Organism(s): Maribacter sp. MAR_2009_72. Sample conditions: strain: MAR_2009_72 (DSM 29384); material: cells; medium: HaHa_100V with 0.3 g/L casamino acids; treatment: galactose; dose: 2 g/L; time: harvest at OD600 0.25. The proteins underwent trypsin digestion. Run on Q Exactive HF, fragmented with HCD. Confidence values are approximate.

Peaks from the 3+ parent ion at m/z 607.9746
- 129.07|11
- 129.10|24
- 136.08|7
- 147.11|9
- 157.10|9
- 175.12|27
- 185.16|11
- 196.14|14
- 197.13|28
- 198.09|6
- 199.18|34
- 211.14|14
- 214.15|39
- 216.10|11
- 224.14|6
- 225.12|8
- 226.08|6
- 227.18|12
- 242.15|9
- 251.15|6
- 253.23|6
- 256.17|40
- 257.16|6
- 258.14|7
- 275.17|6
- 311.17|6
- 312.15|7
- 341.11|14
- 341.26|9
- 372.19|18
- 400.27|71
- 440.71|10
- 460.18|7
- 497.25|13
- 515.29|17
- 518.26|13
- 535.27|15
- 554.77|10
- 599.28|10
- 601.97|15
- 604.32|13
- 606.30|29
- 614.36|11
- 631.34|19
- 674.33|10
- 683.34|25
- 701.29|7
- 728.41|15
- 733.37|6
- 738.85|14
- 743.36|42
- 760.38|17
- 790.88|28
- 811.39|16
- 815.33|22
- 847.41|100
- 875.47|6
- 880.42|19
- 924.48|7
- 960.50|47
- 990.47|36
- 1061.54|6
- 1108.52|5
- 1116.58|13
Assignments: {"743.36": "y7", "214.15": "a2", "606.30": "y6", "790.88": "y15^2", "175.12": "y1", "683.34": "y13^2", "880.42": "y8", "372.19": "y7^2", "811.39": "b8-18", "601.97": "p-18^3", "535.27": "y5", "738.85": "y14-17^2", "497.25": "y9^2", "129.07": "internal AG", "216.10": "internal SQ", "554.77": "y10^2", "440.71": "y8^2", "674.33": "y13-18^2", "242.15": "b2", "225.12": "b2-17", "312.15": "b3-17", "924.48": "b9-18", "258.14": "internal GTV", "1061.54": "b10-18", "224.14": "b2-18", "198.09": "internal SQ-18", "311.17": "b3-18", "251.15": "internal IH", "1108.52": "y10"}
Top hit: QISQGTVDIHHAGTAMR
Estimated probability: 99%
Formula: C75H124N26O25S; Theoretical neutral mass: 1820.8952 Da; Mass error: +3.7 ppm; Intensity explained: 39%; Bond coverage: 9 of 16; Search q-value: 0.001; Precursor neutral mass: 1820.902 Da; Cleavage: one end was not made by the enzyme; Order not shown by the fragments: Q1-I2, S3-Q4, G5-V7, G13-M16